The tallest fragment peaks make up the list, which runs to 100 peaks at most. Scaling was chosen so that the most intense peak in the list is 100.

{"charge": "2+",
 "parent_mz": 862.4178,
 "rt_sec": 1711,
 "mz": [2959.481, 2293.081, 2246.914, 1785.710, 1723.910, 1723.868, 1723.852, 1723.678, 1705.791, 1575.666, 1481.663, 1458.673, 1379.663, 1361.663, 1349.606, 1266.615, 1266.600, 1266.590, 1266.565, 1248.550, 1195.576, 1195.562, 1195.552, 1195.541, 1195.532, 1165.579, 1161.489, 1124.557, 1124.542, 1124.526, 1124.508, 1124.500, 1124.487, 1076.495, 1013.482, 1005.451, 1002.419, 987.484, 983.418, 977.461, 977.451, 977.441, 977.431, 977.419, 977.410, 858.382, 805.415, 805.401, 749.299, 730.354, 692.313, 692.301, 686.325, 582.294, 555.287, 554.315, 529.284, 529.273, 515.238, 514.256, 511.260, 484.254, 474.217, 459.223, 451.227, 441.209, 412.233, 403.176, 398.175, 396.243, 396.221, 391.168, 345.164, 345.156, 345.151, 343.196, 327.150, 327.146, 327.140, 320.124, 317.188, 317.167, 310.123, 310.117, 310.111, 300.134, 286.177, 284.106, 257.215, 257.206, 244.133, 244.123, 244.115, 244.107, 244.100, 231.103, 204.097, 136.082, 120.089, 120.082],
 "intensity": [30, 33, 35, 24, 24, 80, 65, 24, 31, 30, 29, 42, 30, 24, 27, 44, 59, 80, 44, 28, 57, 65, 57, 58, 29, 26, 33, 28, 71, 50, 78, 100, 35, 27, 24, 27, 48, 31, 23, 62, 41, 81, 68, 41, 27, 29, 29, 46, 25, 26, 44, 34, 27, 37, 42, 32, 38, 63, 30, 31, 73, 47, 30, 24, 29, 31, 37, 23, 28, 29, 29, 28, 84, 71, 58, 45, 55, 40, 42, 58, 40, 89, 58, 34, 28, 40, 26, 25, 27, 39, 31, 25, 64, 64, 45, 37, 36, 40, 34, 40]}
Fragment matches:
692.313: y6+
805.401: y7+
977.451: y9+
1124.526: y10+
1195.562: y11+
1266.600: y12+
1379.663: y13+
244.107: b2+
345.156: b3+
529.273: b5+
474.217: y4-NH3+
1361.663: y13-H2O+
327.146: b3-H2O+
511.260: b5-H2O+
582.294: b6-H2O+
1458.673: b14-H2O+
730.354: b14-NH3++
317.167: a3+
286.177: int TLA
320.124: int FGD
343.196: int GTLA
120.082: imm. F
Possible peptides:
1) WGTLAAFGDLNSDKQT, firm, 99%
Theoretical neutral mass: 1722.8213 Da
Share of listed intensity explained: 25%
Bond coverage: 8 of 15
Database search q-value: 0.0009
From protein: T-cell immunomodulatory protein (ITFG1, Q8TB96)
Residues: 47-62
Precursor neutral mass: 1722.821 Da
Order not shown by the fragments: W1-G2, G8-D9, N11-T16

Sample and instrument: Origin (species): Homo sapiens. Conditions of this sample: run type: fraction series; strain: IHW09084; material: HLA-homozygous B lymphoblastoid cells; medium: RPMI with 15% fetal bovine serum and sodium pyruvate; extract: HLA-DQ-bound peptides (SPVL3 antibody affinity eluate); fraction: RP-HPLC fraction 23. Proteolytic digestion was not part of the sample preparation. Run on TripleTOF 5600.